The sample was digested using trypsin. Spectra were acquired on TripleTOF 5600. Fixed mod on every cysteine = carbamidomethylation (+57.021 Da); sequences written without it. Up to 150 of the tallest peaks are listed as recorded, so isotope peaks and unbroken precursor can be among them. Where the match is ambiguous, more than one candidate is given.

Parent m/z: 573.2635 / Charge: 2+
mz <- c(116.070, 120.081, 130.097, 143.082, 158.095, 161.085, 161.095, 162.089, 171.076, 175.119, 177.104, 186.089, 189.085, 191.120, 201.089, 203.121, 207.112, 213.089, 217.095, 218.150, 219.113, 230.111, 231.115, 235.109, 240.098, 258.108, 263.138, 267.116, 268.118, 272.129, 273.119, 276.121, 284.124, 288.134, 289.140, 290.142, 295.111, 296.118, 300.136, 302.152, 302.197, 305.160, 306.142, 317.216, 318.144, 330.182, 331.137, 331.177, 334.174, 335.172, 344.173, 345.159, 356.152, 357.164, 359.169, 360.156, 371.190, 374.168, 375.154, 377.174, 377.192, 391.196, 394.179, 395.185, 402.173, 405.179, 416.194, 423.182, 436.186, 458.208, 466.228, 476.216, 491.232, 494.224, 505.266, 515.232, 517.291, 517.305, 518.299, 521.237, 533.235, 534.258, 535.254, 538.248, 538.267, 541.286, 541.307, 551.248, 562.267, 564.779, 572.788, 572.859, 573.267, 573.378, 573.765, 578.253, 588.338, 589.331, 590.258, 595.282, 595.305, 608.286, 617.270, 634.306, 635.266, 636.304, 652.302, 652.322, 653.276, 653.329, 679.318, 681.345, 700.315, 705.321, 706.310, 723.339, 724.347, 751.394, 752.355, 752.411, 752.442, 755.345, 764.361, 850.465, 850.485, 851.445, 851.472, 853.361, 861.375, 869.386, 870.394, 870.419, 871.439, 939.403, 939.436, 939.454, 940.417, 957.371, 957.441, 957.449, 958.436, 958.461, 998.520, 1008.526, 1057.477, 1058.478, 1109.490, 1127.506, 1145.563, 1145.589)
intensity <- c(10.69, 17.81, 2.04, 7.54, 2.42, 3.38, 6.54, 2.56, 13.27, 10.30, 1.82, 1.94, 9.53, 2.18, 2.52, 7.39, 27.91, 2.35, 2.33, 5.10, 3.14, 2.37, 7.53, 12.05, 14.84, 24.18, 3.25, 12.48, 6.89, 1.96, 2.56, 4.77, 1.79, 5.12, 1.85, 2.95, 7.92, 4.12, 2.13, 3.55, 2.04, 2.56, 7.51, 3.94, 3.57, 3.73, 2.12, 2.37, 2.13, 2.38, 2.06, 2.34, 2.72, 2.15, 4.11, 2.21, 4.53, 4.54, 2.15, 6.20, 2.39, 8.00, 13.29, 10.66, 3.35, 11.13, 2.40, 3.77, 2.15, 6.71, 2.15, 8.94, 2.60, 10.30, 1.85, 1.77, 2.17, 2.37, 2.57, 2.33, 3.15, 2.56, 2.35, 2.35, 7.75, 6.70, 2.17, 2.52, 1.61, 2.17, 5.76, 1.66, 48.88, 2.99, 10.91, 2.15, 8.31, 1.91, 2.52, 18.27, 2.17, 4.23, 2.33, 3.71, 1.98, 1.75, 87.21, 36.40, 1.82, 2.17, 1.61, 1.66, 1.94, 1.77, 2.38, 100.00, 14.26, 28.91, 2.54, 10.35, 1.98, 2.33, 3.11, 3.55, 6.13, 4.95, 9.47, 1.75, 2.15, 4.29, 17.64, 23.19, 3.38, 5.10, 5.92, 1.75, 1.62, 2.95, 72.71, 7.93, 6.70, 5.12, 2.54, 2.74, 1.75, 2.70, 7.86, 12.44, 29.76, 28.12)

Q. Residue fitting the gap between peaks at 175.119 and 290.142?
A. A gap of 115.023 fits aspartate (D), residue mass 115.027.

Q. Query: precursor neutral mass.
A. Mass (neutral) 1144.512 Da, computed as (m/z − 1.00728) × 2.

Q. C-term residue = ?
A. The residue is arginine (R).

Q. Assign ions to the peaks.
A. 723.339 -> y(7); 652.302 -> y(6); 957.441 -> y(9); 573.267 -> precursor(2+); 207.112 -> SF-CO internal; 258.108 -> b(3)-H2O; 870.419 -> y(8); 595.282 -> y(5); 120.081 -> F immonium; 724.347 -> y(7) M+1; 171.076 -> b(2)-H2O; 235.109 -> SF internal; 405.179 -> b(4)-H2O; 573.765 -> precursor(2+) M+1; 175.119 -> y(1); 494.224 -> b(5); 189.085 -> b(2); 476.216 -> b(5)-H2O; 391.196 -> y(3); 538.267 -> y(4); 306.142 -> SFA internal; 958.436 -> y(9) M+1; 161.095 -> a(2); 939.436 -> y(9)-H2O; 288.134 -> SFA-H2O internal; 276.121 -> b(3); 374.168 -> y(3)-NH3; 423.182 -> b(4); 634.306 -> y(6)-H2O; 318.144 -> y(6)-NH3(2+); 533.235 -> b(6)-H2O; 219.113 -> FA internal; 290.142 -> y(2); 1058.478 -> y(10); 273.119 -> y(2)-NH3; 551.248 -> b(6); 590.258 -> b(7)-H2O; 158.095 -> y(1)-NH3; 706.310 -> y(7)-NH3; 755.345 -> b(8); 521.237 -> y(4)-NH3; 191.120 -> FA-CO internal; 466.228 -> a(5); 578.253 -> y(5)-NH3; 635.266 -> y(6)-NH3; 289.140 -> SFA-H2O internal M+1; 705.321 -> y(7)-H2O; 940.417 -> y(9)-NH3

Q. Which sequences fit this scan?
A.
1) STSFAGGFTDR | very strong, 99%

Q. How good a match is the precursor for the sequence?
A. Calculated m/z: 573.2647; error: -2.1 ppm.

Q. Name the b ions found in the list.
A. b2, b3, b4, b5, b6 and b8.